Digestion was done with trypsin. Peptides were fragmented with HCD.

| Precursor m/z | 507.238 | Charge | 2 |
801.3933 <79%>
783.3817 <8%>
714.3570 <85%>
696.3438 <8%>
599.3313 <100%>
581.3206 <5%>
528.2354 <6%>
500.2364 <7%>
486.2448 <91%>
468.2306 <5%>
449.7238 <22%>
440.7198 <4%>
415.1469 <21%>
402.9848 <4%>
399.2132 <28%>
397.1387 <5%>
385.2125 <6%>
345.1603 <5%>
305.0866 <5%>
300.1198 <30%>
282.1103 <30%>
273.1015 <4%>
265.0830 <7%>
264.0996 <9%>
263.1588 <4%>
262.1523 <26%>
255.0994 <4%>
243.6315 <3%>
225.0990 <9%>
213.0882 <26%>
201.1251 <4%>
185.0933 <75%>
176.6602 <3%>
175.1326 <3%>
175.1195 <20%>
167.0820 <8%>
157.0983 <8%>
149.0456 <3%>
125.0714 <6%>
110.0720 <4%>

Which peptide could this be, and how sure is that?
{"DPSDLSHSR": 0.99}

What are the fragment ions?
{"y5+": 599.33, "y4+": 486.24, "y6+": 714.36, "y7+": 801.39, "a2+": 185.09, "b3-H2O+": 282.11, "b3+": 300.12, "y3+": 399.21, "b2+": 213.09, "y2+": 262.15, "y8++": 449.72, "b4+": 415.15, "y1+": 175.12, "int(SH)": 225.10, "y7-H2O+": 783.38, "y6-H2O+": 696.34, "a5+": 500.24, "b5+": 528.24, "y5-H2O+": 581.32, "b4-H2O+": 397.14, "y4-H2O+": 468.23, "y8-H2O++": 440.72, "int(LS)": 201.13, "Imm-H": 110.07}

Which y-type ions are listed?
y1, y2, y3, y4, y5, y6, y7 and y8.